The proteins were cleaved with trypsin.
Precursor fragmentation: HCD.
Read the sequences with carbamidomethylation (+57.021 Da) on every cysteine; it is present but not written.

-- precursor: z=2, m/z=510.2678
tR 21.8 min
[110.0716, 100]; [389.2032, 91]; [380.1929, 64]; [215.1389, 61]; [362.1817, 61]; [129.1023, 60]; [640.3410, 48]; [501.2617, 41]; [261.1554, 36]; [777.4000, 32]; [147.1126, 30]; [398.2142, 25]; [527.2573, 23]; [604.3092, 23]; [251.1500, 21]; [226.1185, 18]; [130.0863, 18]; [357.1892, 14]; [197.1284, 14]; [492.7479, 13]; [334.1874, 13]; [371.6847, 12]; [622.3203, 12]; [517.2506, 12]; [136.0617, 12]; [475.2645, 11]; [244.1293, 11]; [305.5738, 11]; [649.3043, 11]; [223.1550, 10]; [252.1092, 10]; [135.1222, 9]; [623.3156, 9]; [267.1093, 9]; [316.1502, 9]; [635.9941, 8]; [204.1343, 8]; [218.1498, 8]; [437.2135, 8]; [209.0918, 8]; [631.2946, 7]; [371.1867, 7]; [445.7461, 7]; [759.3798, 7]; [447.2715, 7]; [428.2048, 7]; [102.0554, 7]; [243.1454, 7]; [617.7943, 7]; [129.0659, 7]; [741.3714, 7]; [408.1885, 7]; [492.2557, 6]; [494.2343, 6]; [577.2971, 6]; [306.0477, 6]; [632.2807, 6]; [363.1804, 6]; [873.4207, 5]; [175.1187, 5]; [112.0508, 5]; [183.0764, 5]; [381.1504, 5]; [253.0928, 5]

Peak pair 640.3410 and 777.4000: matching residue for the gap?
Difference 137.0590, in line with histidine (H) (residue mass 137.0589).

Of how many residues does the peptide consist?
Residue count: 8.

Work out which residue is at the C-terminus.
That is lysine (K).

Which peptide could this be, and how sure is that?
EIHLEHNK
Confidence: confident, 99%

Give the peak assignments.
imm H: 110.0716
y6(2+): 389.2032
b3: 380.1929
a2: 215.1389
b3-18: 362.1817
y1-18: 129.1023
y5: 640.3410
parent-18(2+): 501.2617
y2: 261.1554
y6: 777.4000
y1: 147.1126
y3: 398.2142
y4: 527.2573
b5-18: 604.3092
IH internal: 251.1500
y1-17: 130.0863
b5: 622.3203
HLEH internal: 517.2506
b4-18: 475.2645
y2-17: 244.1293
IH-28 internal: 223.1550
HN internal: 252.1092
y5-17: 623.3156
EH internal: 267.1093
b7(2+): 437.2135
b6-18(2+): 371.1867
y7(2+): 445.7461
b6: 759.3798
b7-18(2+): 428.2048
a1: 102.0554
y2-18: 243.1454
b6-18: 741.3714
LEHN internal: 494.2343
b7: 873.4207
EHN internal: 381.1504